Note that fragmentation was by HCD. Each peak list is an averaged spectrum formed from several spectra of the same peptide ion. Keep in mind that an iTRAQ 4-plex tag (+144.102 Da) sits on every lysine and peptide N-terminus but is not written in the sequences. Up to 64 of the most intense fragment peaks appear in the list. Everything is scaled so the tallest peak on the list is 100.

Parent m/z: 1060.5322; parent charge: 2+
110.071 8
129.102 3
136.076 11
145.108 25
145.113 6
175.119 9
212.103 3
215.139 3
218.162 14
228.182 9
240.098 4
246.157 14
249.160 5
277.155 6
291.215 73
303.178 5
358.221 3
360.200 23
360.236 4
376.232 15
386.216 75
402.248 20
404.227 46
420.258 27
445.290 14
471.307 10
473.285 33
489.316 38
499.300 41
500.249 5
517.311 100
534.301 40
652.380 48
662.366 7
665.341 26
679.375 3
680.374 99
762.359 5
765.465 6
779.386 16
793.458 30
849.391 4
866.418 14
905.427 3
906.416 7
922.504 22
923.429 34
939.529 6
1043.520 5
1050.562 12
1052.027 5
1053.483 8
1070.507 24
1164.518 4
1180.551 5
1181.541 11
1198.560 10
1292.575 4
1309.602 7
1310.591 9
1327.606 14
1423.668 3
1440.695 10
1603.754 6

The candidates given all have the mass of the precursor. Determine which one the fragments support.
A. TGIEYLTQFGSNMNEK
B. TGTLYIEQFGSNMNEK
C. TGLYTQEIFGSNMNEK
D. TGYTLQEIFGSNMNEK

TGTLYIEQFGSNMNEK, option B. Match counts for b and y ions: 13 for A, 19 for B, 13 for C and 13 for D.

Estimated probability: 99%
Identified fragments: 517.311 b4, 680.374 b5, 386.216 b3-H2O, 291.215 y1, 652.380 a5, 404.227 b3, 499.300 b4-H2O, 534.301 y3, 489.316 a4, 793.458 b6, 420.258 y2, 665.341 y4, 145.108 intact tag, 1070.507 y8, 922.504 b7, 402.248 y2-H2O, 779.386 y5, 376.232 a3, 218.162 a1, 1327.606 y10, 246.157 b1, 866.418 y6, 1050.562 b8, 136.076 imm Y, 1181.541 y9-NH3, 1198.560 y9, 1440.695 y11, 1310.591 y10-NH3, 1053.483 y8-NH3, 662.366 b5-H2O, 1309.602 y10-H2O, 906.416 y7-NH3, 765.465 a6, 1603.754 y12, 277.155 LY internal, 1180.551 y9-H2O, 303.178 b2, 249.160 LY-CO internal, 1052.027 precursor-NH3++, 762.359 y5-NH3, 849.391 y6-NH3, 1423.668 y11-NH3, 905.427 y7-H2O, 215.139 TL internal